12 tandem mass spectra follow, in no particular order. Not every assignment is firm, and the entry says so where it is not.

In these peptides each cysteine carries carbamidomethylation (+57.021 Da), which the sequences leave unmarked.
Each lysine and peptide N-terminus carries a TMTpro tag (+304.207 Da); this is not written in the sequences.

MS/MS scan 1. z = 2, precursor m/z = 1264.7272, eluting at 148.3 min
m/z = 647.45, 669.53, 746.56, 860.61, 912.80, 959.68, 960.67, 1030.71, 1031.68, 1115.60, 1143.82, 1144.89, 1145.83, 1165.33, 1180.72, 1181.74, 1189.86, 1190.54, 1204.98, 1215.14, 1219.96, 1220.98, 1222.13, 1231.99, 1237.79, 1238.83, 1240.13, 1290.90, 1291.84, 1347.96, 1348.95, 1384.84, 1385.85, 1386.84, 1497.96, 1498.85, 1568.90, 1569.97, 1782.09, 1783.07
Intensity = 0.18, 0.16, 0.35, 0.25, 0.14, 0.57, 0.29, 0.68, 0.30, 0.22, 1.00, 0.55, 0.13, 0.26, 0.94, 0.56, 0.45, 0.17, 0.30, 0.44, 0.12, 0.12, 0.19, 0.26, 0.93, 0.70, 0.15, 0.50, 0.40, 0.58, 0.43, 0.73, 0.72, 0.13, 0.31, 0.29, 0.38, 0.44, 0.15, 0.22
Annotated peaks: b3 647.45, y3 669.53, b4 746.56, b5 860.61, b6 959.68, b6 isotope 960.67, b7 1030.71, b7 isotope 1031.68, b8 1143.82, b8 isotope 1144.89, y7 1180.72, y7 isotope 1181.74, y8 1237.79, y8 isotope 1238.83, b9 1290.90, b9 isotope 1291.84, b10 1347.96, b10 isotope 1348.95, y9 1384.84, y9 isotope 1385.85, y10 1497.96, y10 isotope 1498.85, y11 1568.90, y11 isotope 1569.97, y13 1782.09
Candidate: TQLVNVAIFGPPWMAFK as its M+1 isotope
ID confidence: 0.99
Alternatives: none close
Molecular formula: C109[13C]14H189N23[15N]4O27S; Bond coverage: 9 of 16; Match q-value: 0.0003

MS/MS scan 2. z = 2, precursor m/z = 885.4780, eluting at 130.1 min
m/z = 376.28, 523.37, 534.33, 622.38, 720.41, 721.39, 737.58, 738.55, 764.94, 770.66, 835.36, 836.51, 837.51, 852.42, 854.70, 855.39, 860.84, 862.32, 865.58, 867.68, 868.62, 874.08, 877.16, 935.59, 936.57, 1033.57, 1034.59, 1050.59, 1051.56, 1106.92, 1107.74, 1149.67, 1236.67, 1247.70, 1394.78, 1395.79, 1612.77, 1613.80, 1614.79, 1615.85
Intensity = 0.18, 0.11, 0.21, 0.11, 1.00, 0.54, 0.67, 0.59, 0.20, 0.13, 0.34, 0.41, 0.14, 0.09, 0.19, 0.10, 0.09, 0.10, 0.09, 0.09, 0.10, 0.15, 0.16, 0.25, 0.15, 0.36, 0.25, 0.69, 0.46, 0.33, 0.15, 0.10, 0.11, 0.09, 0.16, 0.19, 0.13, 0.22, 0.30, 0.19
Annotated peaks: b1 376.28, b2 523.37, y4 534.33, b3 622.38, y6 720.41, y6 isotope 721.39, b4 737.58, y7 835.36, b5 836.51, b5 isotope 837.51, b6 935.59, b6 isotope 936.57, y9 1033.57, y9 isotope 1034.59, b7 1050.59, b7 isotope 1051.56, b9 1236.67, y11 1247.70, y12 1394.78
Candidate: AFVDVVN(deam)GEYVPR
ID confidence: 0.99
Alternatives: none close
Molecular formula: C75[13C]7H125N17[15N]2O24; Bond coverage: 8 of 12; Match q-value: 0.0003

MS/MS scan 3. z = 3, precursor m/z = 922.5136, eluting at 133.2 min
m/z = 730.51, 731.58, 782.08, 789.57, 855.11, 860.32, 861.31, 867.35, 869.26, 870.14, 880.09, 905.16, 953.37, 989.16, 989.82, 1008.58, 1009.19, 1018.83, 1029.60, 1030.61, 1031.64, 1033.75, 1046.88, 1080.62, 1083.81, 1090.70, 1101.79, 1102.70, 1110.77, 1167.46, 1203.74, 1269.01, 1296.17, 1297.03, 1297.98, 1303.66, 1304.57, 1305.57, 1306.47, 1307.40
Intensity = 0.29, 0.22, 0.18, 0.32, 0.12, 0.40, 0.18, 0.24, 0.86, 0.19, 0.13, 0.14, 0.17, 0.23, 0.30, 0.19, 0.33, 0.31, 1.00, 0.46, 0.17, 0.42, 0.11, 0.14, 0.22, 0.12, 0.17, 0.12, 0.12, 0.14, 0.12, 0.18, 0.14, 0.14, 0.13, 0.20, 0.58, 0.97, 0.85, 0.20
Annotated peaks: y6 730.51, y11++ 782.08, b4 789.57, b10-H2O++ 860.32, y13++ 867.35, b10++ 869.26, b12++ 953.37, y15++ 989.16, b13++ 1018.83, y9 1029.60, y9 isotope 1030.61, b6 1033.75, y16++ 1046.88, b7 1090.70, y17++ 1110.77, y18++ 1167.46, b8 1203.74, b18++ 1296.17
Candidate: QIQDMLGLTKPAMPMQQAR
ID confidence: 0.99
Alternatives: none close
Molecular formula: C107[13C]14H207N29[15N]4O33S3; Bond coverage: 11 of 18; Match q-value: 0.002

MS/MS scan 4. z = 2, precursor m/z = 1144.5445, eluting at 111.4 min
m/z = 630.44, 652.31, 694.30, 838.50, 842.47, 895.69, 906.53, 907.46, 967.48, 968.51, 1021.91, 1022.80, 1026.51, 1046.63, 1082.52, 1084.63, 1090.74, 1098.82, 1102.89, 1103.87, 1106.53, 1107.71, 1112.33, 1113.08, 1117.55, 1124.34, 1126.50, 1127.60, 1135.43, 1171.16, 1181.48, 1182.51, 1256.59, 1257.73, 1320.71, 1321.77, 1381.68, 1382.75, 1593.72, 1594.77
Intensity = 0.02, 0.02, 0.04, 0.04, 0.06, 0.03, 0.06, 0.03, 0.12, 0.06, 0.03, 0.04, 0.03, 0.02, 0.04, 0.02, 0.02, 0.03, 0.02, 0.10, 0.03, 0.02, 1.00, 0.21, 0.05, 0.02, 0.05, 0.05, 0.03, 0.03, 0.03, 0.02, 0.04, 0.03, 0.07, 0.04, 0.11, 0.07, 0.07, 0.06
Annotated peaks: y5 652.31, b3 694.30, y7 838.50, b5 906.53, b5 isotope 907.46, y8 967.48, y8 isotope 968.51, y9 1082.52, b7 1106.53, b7 isotope 1107.71, y10 1181.48, y10 isotope 1182.51, b9 1320.71, b9 isotope 1321.77, y12 1381.68, y12 isotope 1382.75, y14 1593.72, y14 isotope 1594.77
Candidate: M(ox)NQPDSIVDEGELCFGR as its M+1 isotope
ID confidence: 0.90
Alternatives: none close
Molecular formula: C89[13C]7H152N24[15N]2O34S2; Bond coverage: 7 of 16; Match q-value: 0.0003

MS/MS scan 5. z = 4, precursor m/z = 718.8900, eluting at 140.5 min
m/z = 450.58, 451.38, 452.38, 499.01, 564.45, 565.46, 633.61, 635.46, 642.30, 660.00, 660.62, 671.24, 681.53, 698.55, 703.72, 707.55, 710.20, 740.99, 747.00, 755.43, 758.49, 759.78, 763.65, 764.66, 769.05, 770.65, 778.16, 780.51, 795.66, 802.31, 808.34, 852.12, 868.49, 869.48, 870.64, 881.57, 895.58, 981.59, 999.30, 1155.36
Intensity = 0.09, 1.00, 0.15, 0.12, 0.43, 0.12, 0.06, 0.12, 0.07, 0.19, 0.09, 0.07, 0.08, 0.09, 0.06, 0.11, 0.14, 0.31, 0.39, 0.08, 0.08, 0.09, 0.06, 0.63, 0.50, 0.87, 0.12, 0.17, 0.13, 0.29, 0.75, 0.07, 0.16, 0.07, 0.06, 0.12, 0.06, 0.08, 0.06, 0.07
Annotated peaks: y1 451.38, y1 isotope 452.38, b7++ 499.01, y2 564.45, y2 isotope 565.46, y3 635.46, y10++ 660.00, b11++ 671.24, b4 681.53, y11-H2O++ 707.55, y5 763.65, b13-H2O++ 769.05, b13++ 778.16, b5 780.51, y13++ 795.66, y15++ 881.57, b6 895.58, b17++ 999.30, b21++ 1155.36
Candidate: AFSAVDTDGN(deam)GTINAQELGAALK
ID confidence: 0.80
Alternatives: none close

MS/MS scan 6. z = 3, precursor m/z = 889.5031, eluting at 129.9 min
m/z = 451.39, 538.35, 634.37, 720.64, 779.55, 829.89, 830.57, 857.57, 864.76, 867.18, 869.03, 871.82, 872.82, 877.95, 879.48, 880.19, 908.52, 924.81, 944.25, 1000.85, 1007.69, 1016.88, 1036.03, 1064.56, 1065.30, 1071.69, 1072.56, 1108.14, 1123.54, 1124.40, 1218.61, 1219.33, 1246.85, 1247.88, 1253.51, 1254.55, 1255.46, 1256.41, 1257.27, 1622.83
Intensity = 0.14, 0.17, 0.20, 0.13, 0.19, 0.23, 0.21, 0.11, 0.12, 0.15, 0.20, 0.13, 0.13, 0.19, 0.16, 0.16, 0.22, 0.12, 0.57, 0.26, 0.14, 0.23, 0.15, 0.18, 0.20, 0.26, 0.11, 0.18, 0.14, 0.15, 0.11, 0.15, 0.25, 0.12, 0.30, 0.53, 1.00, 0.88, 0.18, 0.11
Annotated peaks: y1 451.39, y2 538.35, b3 634.37, y7++ 720.64, y4 779.55, b9++ 829.89, b10++ 879.48, y5 908.52, b11++ 944.25, b12++ 1000.85, y6 1007.69, y12++ 1016.88, b13++ 1064.56, b14++ 1108.14, y14++ 1123.54
Candidate: DVDNAYMIKVELQSK as its M+1 isotope
ID confidence: 0.95
Alternatives: none close
Molecular formula: C100[13C]21H200N22[15N]6O35S; Bond coverage: 9 of 14; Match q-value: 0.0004

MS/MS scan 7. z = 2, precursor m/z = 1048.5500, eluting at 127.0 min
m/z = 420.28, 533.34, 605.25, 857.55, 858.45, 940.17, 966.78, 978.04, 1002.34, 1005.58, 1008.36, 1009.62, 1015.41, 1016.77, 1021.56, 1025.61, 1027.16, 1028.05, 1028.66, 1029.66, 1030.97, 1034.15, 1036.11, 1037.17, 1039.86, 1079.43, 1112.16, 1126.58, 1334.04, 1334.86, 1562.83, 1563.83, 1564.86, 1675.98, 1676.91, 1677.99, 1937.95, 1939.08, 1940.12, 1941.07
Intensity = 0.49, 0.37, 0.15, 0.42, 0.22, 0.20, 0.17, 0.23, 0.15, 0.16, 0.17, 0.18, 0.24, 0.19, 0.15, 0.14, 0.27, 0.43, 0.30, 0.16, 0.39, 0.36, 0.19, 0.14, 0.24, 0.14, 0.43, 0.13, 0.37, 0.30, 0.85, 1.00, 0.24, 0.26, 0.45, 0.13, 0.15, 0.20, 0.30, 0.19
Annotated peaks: b1 420.28, b2 533.34, y13 1562.83, y13 isotope 1563.83, y14 1675.98
Candidate: DIPTTCQVSCLEVLR as its M+1 isotope
ID confidence: 0.30
Alternatives: none close

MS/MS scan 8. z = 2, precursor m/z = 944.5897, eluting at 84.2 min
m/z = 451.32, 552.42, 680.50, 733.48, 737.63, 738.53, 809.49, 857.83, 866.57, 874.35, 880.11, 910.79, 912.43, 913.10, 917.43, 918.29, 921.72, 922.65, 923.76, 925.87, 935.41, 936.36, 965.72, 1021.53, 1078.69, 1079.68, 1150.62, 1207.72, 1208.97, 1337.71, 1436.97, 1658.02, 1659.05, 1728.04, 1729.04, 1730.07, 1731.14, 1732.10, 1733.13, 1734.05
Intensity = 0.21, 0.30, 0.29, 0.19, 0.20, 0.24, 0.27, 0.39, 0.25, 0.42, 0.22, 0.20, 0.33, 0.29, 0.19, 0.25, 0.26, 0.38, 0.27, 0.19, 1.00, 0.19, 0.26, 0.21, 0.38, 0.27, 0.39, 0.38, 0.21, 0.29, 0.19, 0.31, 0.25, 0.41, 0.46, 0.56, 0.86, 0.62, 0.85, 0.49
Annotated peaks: y1 451.32, y2 552.42, y3 680.50, b1 737.63, y4 809.49, b2 866.57, y5 922.65, y5 isotope 923.76, p-H2O++ 935.41, b3 965.72, y6 1021.53, b4 1078.69, b4 isotope 1079.68, y7 1150.62, b5 1207.72, b7 1436.97
Candidate: KEVIEQTK as its M+1 isotope
ID confidence: 0.99
Alternatives: none close
Molecular formula: C66[13C]21H150N14[15N]6O24; Bond coverage: 7 of 7; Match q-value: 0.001

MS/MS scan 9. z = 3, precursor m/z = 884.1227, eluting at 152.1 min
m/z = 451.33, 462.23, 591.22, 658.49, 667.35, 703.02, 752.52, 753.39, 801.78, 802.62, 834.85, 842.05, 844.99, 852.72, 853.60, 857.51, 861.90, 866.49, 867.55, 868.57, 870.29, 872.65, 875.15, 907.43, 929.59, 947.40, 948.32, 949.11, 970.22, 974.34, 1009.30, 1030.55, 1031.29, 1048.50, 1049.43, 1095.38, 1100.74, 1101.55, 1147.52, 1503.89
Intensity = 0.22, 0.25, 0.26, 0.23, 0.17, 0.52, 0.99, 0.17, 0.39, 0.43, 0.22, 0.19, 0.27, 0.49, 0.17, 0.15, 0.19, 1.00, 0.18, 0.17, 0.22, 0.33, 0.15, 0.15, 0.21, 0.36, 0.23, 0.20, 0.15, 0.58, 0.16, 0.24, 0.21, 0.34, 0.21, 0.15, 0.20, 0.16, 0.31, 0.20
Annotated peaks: y4 462.23, y5 591.22, b9++ 667.35, b10++ 703.02, b11++ 752.52, b12++ 801.78, b13++ 852.72, y8 947.40, y8 isotope 948.32, b15++ 974.34, b16++ 1030.55, y9 1048.50, y9 isotope 1049.43, b17++ 1095.38, y10 1147.52, b11 1503.89
Candidate: IN(deam)QLISETEAVVTNELEDGDR
ID confidence: 0.55
Alternatives: INQ(deam)LISETEAVVTNELEDGDR (confidence 0.20)

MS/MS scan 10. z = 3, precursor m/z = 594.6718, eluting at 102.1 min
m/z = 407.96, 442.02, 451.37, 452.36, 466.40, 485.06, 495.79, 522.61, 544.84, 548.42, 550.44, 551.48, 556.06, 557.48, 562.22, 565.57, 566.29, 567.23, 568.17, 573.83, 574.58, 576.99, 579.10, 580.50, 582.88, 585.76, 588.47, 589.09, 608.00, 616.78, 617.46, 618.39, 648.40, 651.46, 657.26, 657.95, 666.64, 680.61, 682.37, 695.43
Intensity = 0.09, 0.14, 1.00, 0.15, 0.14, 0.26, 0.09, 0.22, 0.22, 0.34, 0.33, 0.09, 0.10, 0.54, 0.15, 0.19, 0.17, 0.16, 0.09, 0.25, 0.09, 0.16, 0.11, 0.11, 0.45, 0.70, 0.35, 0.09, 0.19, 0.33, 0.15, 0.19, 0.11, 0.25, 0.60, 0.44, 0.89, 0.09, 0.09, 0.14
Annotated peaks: y1 451.37, y1 isotope 452.36, b6++ 485.06, y2 550.44, y2 isotope 551.48, b7-H2O++ 557.48, b7++ 566.29, b8++ 616.78, y3 651.46, y9++ 657.95, b9++ 666.64, b3 695.43
Candidate: YVQN(deam)GTYTVK
ID confidence: 0.95
Alternatives: none close
Molecular formula: C69[13C]14H130N14[15N]4O24; Bond coverage: 6 of 9; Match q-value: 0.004

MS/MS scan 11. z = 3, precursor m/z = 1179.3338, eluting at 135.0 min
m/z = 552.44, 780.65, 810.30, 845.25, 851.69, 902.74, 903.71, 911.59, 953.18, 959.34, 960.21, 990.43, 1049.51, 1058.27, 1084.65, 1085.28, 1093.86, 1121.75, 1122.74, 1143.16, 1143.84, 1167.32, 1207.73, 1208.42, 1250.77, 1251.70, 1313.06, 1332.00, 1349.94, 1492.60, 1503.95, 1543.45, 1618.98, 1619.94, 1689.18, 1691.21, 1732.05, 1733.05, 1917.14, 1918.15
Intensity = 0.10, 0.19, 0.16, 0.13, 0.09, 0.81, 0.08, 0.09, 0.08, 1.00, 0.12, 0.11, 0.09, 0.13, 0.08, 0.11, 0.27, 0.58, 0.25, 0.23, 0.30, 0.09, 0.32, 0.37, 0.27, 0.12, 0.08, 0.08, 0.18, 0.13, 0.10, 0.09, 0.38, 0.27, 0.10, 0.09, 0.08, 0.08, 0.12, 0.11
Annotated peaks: y2 552.44, b8++ or y4 780.65, y12++ 810.30, b9++ 845.25, b2 851.69, b10++ 902.74, y5 911.59, b11++ 959.34, b13++ 1058.27, b14-H2O++ 1084.65, b14++ 1093.86, y7 1121.75, y7 isotope 1122.74, b15++ 1143.16, b16++ 1207.73, y8 1250.77, y8 isotope 1251.70, b18++ 1313.06, y9-H2O 1332.00, y9 1349.94, b21++ 1492.60, y11-H2O 1503.95, y12 1618.98, y12 isotope 1619.94, y13 1732.05, y13 isotope 1733.05, b11 1917.14, b11 isotope 1918.15
Candidate: NKPQQNLQEDLPTAVEPLMEVTK as its M+1 isotope
ID confidence: 0.65
Alternatives: NKPQQN(deam)LQEDLPTAVEPLMEVTK (confidence 0.10)

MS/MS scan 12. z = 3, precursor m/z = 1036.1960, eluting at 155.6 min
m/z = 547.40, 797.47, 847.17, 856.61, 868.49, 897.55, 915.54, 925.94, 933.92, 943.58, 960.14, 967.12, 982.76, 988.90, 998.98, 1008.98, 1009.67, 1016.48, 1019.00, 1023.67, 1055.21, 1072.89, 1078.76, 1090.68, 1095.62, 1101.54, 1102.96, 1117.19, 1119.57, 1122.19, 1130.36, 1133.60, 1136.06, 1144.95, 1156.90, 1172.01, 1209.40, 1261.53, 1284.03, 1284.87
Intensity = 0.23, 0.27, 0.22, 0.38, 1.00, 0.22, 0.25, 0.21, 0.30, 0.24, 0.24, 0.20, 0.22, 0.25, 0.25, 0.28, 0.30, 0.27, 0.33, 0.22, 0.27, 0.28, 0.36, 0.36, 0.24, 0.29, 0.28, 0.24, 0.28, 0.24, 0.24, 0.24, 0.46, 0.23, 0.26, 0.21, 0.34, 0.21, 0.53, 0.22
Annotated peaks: b2 547.40, y7 797.47, y8 868.49, a5 915.54, b5 943.58, b16++ 1119.57, y11 1209.40
Candidate: NQPWLEQLFDSFSDLLAQAQAHSR as its M+1 isotope
ID confidence: 0.70
Alternatives: NQPWLEQLFDSFSDLLAQ(deam)AQAHSR (confidence 0.05); NQPWLEQLFDSFSDLLAQAQ(deam)AHSR (confidence 0.05)

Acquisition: The biological material was derived from Homo sapiens. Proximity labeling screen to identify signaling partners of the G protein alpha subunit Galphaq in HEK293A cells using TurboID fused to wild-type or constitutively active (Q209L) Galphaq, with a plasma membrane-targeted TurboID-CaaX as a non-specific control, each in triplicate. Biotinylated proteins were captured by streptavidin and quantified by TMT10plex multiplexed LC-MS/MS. Experimental condition: strain: HEK293A; material: cells; extract: streptavidin pulldown of biotinylated proteins; multiplexed conditions: Galphaq(Q209L)-TurboID, Galphaq(wild type)-TurboID, TurboID-CaaX control. Proteolytic enzyme: trypsin. Data were collected with CID fragmentation on Orbitrap Fusion. MS2 resolution: low (0.5 m/z tolerance).